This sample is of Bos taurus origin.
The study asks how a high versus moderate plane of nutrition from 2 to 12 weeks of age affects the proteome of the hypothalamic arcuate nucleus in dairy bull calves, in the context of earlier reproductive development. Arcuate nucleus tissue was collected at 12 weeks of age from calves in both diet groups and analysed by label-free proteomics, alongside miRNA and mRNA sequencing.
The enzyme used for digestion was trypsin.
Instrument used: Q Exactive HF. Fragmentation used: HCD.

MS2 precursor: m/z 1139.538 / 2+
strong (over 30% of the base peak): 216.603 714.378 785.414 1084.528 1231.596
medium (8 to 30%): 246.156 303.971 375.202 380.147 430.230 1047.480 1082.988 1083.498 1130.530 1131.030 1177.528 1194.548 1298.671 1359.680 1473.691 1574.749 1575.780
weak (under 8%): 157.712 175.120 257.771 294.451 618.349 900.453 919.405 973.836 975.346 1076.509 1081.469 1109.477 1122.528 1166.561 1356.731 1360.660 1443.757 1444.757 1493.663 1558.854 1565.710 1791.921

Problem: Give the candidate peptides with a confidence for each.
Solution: LPDGSSFTNQFPSDAPLEEAR (0.99)

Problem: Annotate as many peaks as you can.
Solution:
  175.120 y1
  246.156 y2
  375.202 y3
  714.378 y6
  785.414 y7
  900.453 y8
  919.405 b9
  1047.480 b10
  1082.988 y20^2+
  1083.498 y20^2+ 13C
  1084.528 y10
  1130.530 precursor-18^2+
  1131.030 precursor-17^2+
  1177.528 b11-17
  1194.548 b11
  1231.596 y11
  1359.680 y12
  1473.691 y13
  1493.663 b14
  1574.749 y14